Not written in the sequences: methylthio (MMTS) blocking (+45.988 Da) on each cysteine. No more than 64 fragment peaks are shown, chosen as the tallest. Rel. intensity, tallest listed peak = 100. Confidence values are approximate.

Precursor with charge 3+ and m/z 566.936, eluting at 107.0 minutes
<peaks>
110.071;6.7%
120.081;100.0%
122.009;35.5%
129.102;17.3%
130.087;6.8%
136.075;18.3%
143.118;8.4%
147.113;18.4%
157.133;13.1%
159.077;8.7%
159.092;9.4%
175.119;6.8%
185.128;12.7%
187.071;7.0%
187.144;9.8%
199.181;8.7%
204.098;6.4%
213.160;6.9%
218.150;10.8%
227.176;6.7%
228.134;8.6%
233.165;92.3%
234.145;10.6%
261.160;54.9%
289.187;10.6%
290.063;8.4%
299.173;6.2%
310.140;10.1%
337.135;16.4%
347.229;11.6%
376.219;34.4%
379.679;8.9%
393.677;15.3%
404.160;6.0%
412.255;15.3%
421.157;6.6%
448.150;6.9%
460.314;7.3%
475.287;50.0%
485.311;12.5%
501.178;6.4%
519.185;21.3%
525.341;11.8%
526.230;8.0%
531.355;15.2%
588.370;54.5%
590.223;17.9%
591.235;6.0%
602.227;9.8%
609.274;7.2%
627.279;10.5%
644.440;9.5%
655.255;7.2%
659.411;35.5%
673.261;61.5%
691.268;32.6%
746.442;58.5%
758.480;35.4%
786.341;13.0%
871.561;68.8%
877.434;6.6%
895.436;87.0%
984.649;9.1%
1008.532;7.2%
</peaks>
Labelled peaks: 147.113 y1 +K, 218.150 y2 +A, 289.187 y3 +A, 376.219 y4 +S, 475.287 y5 +V, 588.370 y6 +I, 659.411 y7 +A, 746.442 y8 +S, 895.436 y9 +C, 187.071 b2 +AD, 448.150 b5 +M[Oxidation]GG, 519.185 b6 +A, 590.223 b7 +A, 691.268 b8 +T, 129.102 y1-H2O, 130.087 y1-NH3, 877.434 y9-H2O, 501.178 b6-H2O, 673.261 b8-H2O, 786.341 b9-H2O, 159.077 a2, 157.133 internal AI-CO, 185.128 internal AI, 213.160 internal IV, 421.157 internal ICSA
Best match: ADM[Oxidation]GGAATICSAIVSAAK (0.99)
PTMs: oxidation on M3
Chemical formula: C68H119N19O25S3
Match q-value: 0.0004
Precursor neutral mass: 1697.786 Da
Stretches of unproven order: A1-D2, M3-G5

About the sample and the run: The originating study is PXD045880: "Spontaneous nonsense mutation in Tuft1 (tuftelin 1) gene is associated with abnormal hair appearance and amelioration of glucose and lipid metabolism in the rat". Derived from Rattus norvegicus. Proteolysis was carried out with trypsin. Precursors were fragmented using HCD; instrument: Orbitrap Exploris 480.